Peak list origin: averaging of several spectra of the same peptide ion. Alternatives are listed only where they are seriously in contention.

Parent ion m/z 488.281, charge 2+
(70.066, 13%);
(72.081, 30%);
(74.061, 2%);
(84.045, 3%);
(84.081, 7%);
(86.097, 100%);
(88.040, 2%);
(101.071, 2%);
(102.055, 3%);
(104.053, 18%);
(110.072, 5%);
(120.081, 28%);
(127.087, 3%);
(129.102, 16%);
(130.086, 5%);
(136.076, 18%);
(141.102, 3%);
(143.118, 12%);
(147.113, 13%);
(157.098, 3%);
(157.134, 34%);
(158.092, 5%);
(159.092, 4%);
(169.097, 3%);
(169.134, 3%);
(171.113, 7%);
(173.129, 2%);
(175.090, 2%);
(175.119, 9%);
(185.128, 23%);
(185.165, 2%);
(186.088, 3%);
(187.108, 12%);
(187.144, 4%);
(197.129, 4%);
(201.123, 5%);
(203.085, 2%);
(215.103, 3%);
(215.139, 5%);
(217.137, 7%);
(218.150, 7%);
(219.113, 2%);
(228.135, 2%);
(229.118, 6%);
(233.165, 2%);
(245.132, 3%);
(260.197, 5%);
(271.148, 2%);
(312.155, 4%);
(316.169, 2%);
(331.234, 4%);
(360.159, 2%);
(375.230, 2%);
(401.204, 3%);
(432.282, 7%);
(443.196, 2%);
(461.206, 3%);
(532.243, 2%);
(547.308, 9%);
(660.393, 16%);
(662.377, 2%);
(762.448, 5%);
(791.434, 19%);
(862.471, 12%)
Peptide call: LAMLDTLAK (confident)
Elemental formula: C43H78N10O13S
Calculated monoisotopic mass: 974.5471 Da
Cleavages seen: 8 of 8
Protein: Flavohemoprotein (hmp, P24232)
Protein positions: 275-283
Order not shown by the fragments: none
Fragment matches:
| m/z | ion |
|---|---|
| 74.06 | imm. T |
| 84.08 | imm. K-NH3 |
| 86.10 | imm. L/I |
| 88.04 | imm. D |
| 104.05 | imm. M |
| 129.10 | y1-H2O |
| 130.09 | y1-NH3 |
| 147.11 | y1 |
| 157.13 | a2 |
| 175.09 | int. AM-CO |
| 185.13 | b2 |
| 187.14 | int. TL-CO |
| 197.13 | int. TL-H2O |
| 201.12 | y2-NH3 |
| 203.09 | int. AM |
| 215.14 | int. TL |
| 217.14 | int. ML-CO |
| 218.15 | y2 |
| 229.12 | int. LD |
| 245.13 | int. ML |
| 316.17 | b3 |
| 331.23 | y3 |
| 360.16 | int. MLD |
| 401.20 | int. DTLA |
| 432.28 | y4 |
| 461.21 | int. MLDT |
| 547.31 | y5 |
| 660.39 | y6 |
| 791.43 | y7 |
| 862.47 | y8 |

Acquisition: This one is from Escherichia coli. Fragmentation = HCD.